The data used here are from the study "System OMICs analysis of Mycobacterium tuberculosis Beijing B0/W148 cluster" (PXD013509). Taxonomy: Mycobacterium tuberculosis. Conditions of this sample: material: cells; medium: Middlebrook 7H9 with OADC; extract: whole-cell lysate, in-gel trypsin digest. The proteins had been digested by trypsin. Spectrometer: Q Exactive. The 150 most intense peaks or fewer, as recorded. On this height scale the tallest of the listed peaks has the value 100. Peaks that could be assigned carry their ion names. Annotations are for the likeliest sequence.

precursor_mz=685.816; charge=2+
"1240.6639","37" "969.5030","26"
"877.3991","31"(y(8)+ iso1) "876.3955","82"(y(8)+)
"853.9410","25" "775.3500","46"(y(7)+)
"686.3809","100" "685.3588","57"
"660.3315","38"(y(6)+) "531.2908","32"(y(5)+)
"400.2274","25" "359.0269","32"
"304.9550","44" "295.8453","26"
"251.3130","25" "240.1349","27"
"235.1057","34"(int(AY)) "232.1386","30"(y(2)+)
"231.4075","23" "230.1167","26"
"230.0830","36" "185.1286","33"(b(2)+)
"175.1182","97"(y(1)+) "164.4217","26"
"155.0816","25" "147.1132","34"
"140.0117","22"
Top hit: LAYM[Oxidation]TDEAVEGR (confidence 0.99)
Molecular formula: C57H91N15O22S
Calculated mass: 1369.6184 Da
Bond coverage: 7 of 11
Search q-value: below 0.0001
From protein: 1,4-dihydroxy-2-naphthoyl-CoA synthase (menB, P9WNP5)
Species: Mycobacterium tuberculosis
Neutral mass: 1369.617 Da